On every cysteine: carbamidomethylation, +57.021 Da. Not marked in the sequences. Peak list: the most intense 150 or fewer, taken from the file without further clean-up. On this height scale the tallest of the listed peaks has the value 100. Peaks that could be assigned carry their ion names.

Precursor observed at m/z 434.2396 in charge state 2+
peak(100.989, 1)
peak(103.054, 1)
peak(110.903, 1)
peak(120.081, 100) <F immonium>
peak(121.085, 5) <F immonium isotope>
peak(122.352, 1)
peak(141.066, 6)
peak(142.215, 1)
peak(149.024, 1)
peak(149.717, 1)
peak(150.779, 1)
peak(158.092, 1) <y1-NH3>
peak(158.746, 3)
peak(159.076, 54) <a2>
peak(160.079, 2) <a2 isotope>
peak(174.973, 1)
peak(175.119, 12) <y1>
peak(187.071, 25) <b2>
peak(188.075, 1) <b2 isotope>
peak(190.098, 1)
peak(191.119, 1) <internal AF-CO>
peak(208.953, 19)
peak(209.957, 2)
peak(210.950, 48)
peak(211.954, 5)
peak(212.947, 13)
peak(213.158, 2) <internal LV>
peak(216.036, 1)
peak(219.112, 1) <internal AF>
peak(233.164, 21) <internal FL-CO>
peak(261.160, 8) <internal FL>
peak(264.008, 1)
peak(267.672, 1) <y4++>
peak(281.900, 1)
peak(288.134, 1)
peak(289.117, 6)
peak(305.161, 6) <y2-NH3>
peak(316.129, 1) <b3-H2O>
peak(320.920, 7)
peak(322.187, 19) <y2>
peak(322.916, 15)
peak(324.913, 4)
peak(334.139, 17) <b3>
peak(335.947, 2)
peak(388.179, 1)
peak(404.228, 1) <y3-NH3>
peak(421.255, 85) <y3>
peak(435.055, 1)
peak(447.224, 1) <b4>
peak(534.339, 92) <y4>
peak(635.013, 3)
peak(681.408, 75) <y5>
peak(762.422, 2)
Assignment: DAFLVFR (confident, 99%)
Modified residues: none; Theoretical neutral mass: 866.4650 Da; Mass error: -0.5 ppm; Intensity explained: 78%; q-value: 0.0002; Observed mass: 866.465 Da; Stretches of unproven order: D1-A2

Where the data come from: Sample species: Homo sapiens. The study identifies interaction partners of the ER protein PDZD8 and of Protrudin (ZFYVE27) to characterise an ER–late endosome membrane contact site. Endogenous proteins were immunoprecipitated from crosslinked HCT116 cells with anti-PDZD8 or anti-Protrudin antibodies, or without antibody as control, in three biological replicates each, and analysed by label-free mass spectrometry. Experimental condition: strain: HCT116; material: cells; treatment: DSP crosslinking; extract: immunoprecipitation, on-bead tryptic digest. The digestion used trypsin. Data acquired on Q Exactive Plus. Where isotope peaks gave a fragment's charge, it was converted to its singly charged m/z.